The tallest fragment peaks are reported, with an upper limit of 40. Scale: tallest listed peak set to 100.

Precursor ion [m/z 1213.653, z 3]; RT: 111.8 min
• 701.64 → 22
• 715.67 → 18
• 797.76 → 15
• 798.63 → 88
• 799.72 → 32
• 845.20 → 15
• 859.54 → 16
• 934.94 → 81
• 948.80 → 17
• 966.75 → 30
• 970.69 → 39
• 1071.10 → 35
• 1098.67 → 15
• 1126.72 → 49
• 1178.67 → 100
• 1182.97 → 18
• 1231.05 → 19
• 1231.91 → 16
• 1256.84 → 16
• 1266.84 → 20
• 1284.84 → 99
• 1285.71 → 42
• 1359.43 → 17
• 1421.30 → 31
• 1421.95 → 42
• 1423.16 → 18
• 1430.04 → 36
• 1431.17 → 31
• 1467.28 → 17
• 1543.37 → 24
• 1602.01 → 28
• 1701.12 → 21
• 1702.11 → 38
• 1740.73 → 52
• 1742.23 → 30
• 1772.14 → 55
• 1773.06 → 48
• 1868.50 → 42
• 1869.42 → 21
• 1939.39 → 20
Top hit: [TMTpro]-GDVMSTAC[Carbamidomethyl]GTPGYVAPEVLAQK[TMTpro]PYSK[TMTpro]
Est. probability: 99%
Also possible: nothing close
Molecular formula: C143[13C]21H263N33[15N]6O48S2
Calculated mass: 3637.9306 Da
Bonds covered: 12 of 25
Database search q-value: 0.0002
Source protein: Calcium/calmodulin-dependent protein kinase type 1D (CAMK1D, Q8IU85)
Protein positions: 175-200
Species: Homo sapiens
Measured neutral mass: 3637.937 Da
Interpreted peaks:
701.64  y3
715.67  y7(2+)
798.63  y4
799.72  y4 iso1
934.94  y11(2+) or b16(2+)
948.80  b7-H2O
966.75  b7
1098.67  a8
1126.72  b8
1178.67  y16(2+)
1231.05  y5
1231.91  y5 iso1
1256.84  a10
1266.84  b10-H2O
1284.84  b10
1285.71  b10 iso1
1421.30  b22(2+)
1430.04  y7
1431.17  y7 iso1
1467.28  y22(2+)
1543.37  y8
1602.01  b13
1701.12  b14
1772.14  b15
1773.06  b15 iso1
1868.50  y11
1869.42  y11 iso1
1939.39  y12

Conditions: The origin of the sample is Homo sapiens. Digestion protease: trypsin. These are CID spectra acquired on Orbitrap Eclipse. MS2 resolution: low (0.5 m/z tolerance).